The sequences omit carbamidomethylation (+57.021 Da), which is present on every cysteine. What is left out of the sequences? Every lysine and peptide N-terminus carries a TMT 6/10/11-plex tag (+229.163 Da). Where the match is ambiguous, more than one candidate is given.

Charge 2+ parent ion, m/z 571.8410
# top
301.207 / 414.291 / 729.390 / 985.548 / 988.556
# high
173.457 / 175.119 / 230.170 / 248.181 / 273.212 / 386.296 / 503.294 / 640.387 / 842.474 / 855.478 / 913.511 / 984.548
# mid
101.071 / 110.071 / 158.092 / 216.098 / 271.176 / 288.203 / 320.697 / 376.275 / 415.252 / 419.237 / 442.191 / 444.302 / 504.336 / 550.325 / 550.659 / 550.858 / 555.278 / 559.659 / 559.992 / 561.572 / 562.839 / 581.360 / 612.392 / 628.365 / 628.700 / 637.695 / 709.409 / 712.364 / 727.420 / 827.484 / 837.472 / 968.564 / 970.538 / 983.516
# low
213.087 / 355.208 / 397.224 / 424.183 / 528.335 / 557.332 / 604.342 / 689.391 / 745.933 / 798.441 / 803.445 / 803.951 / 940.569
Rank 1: AIPESQIR
Posterior probability: 0.99
Could also be: nothing close
Theoretical neutral mass: 1141.6658 Da | Mass error: +1.4 ppm | Cleavages seen: 6 of 7 | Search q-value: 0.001 | Source protein: Gem-associated protein 4 (GEMIN4, P57678) | Location: 470-477 | Taxon: Homo sapiens | Precursor neutral mass: 1141.667 Da
Identified fragments: immonium Q 101.071, y1-17 158.092, y1 175.119, internal-SQ 216.098, intact tag 230.170, y2-17 271.176, a1 273.212, y2 288.203, b1 301.207, a2 386.296, b2 414.291, internal-PESQ 442.191, y4 503.294, internal-PESQI 555.278, p-18^2+ 562.839, a4 612.392, b4 640.387, b5-18 709.409, y6-17 712.364, b5 727.420, y6 729.390, a6 827.484, b6-18 837.472, y7 842.474, b6 855.478, a7 940.569, b7 968.564

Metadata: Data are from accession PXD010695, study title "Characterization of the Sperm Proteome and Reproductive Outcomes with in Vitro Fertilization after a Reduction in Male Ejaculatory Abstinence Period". The sample derives from Homo sapiens. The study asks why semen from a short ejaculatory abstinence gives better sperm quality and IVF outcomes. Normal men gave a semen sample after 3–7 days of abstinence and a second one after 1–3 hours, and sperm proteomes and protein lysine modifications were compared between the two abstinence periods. The sample: material: sperm from semen; clinical group: normal. The peptides result from digestion with trypsin. Setup: Orbitrap Fusion, HCD.